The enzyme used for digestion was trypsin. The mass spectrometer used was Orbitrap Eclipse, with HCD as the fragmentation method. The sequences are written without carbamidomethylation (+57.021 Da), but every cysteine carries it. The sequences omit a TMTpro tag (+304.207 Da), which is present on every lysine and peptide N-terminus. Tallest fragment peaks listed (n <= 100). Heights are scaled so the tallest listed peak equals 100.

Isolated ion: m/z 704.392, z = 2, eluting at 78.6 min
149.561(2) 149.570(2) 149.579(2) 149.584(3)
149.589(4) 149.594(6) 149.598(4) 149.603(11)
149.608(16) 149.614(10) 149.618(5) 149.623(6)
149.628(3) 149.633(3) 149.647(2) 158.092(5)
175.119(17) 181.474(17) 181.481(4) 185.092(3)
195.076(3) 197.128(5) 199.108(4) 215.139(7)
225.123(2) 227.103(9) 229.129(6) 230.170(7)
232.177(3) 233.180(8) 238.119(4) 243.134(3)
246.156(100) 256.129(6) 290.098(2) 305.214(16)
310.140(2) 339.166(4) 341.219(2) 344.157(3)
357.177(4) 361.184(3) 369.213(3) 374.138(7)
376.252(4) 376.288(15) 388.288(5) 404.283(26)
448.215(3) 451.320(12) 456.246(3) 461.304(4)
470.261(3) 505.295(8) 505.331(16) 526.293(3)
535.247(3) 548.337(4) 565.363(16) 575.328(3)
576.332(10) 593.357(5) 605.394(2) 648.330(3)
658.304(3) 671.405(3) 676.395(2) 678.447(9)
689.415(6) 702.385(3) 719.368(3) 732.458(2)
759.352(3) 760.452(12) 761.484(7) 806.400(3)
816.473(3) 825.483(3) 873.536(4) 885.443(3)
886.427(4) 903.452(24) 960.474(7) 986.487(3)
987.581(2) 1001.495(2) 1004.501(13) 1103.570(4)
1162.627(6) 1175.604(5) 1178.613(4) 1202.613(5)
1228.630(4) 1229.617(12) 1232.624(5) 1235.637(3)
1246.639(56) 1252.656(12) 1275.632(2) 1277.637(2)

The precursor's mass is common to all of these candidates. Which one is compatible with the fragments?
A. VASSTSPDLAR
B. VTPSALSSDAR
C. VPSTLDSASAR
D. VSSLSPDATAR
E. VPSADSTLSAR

Final answer: B, VTPSALSSDAR. Looking at matched b and y ions, we get 5 for A, 16 for B, 7 for C, 5 for D and 5 for E.

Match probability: 99%
Annotated peaks:
ion	m/z
y(1)-NH3	158.092
y(1)	175.119
y(2)-NH3	229.129
internal PSA-H2O	238.119
y(2)	246.156
internal PSA	256.129
internal SSD	290.098
tag ion	305.214
y(3)-NH3	344.157
internal TPSA	357.177
y(3)	361.184
internal PSAL	369.213
a(1)	376.288
b(1)	404.283
y(4)	448.215
internal PSALS	456.246
b(2)	505.331
y(5)	535.247
y(6)	648.330
b(4)-H2O	671.405
b(4)	689.415
y(7)	719.368
a(5)	732.458
b(5)	760.452
y(8)	806.400
b(6)	873.536
y(9)-H2O	885.443
y(9)-NH3	886.427
y(9)	903.452
y(10)-H2O	986.487
y(10)	1004.501
b(9)	1162.627